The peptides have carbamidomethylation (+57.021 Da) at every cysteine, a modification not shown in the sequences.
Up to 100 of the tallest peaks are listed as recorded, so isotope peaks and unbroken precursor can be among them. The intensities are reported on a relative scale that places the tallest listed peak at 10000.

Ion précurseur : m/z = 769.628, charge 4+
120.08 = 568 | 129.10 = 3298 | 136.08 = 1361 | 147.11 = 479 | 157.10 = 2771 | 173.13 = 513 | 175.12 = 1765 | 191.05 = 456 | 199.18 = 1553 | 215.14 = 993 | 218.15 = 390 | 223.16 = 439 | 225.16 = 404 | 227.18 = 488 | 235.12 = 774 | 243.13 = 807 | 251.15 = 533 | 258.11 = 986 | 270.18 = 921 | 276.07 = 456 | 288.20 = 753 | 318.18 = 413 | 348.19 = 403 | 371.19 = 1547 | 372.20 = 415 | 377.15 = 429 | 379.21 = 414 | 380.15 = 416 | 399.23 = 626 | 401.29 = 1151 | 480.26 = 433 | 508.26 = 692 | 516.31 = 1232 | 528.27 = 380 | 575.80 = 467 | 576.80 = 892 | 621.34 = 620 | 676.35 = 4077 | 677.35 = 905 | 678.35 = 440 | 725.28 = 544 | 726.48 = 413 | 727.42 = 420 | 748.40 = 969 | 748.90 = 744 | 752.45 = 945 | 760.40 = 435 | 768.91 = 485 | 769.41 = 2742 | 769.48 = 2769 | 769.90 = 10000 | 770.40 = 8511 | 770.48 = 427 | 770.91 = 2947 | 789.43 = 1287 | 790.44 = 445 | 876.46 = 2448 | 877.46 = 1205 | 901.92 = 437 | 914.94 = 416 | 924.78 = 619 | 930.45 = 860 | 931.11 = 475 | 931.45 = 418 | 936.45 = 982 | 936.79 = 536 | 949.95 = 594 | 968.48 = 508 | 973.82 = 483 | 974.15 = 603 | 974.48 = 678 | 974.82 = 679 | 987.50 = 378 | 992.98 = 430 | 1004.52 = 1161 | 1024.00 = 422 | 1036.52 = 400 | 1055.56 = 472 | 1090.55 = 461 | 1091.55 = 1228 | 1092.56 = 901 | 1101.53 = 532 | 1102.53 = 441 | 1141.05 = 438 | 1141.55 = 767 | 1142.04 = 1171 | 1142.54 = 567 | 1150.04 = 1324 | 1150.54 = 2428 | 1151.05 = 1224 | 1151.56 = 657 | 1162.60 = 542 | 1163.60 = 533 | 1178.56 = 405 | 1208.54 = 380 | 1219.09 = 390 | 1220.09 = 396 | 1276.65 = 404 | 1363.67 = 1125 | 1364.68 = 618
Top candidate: [+43.0058]-LIEQIHPSKDENQHSNASQSLCDIIR (prob. 0.99)
Modifications: carbamylation on the N-terminus; Molecular formula: C127H207N41O46S; Monoisotopic mass: 3074.4840 Da; Intensity explained: 51%; Backbone bonds with an ion: 18 of 25; Organism: Homo sapiens; Measured neutral mass: 3074.483 Da; Residues the ladder does not order: Q4-H6, S8-D10, E11-H14
Ions assigned: 676.35 is y5, 129.10 is a1, 157.10 is b1, 876.46 is y7, 1150.54 is y20(2+) iso1, 175.12 is y1, 199.18 is II-CO internal, 371.19 is IEQ internal, 1150.04 is y20(2+), 789.43 is y6, 516.31 is y4, 1091.55 is y9, 1151.05 is y20(2+) iso2, 877.46 is y7 iso1, 1004.52 is y8, 401.29 is y3, 1363.67 is y12, 215.14 is IE-CO internal, 258.11 is EQ internal, 936.45 is y16(2+), 270.18 is b2, 677.35 is y5 iso1, 1092.56 is y9 iso1, 243.13 is IE internal, 235.12 is HP internal, 1141.55 is y20-H2O(2+) iso1, 288.20 is y2, 508.26 is EQIH internal, 974.82 is y25(3+) iso3, 974.48 is y25(3+) iso2, 1151.56 is y20(2+) iso3, 399.23 is b3, 1364.68 is y12 iso1, 974.15 is y25(3+) iso1, 1162.60 is y10, 1163.60 is y10 iso1, 251.15 is IH internal, 1101.53 is y19(2+), 227.18 is II internal, 973.82 is y25(3+), 276.07 is CD internal, 790.44 is y6 iso1, 678.35 is y5 iso2, 223.16 is IH-CO internal, 1141.05 is y20-H2O(2+), 760.40 is b6-NH3, 992.98 is b17(2+), 372.20 is IEQ internal iso1, 379.21 is QIH internal, 1276.65 is y11, 987.50 is y8-NH3

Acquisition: This sample is of Homo sapiens origin. Enzyme used for proteolysis: trypsin. The spectra were recorded with HCD fragmentation.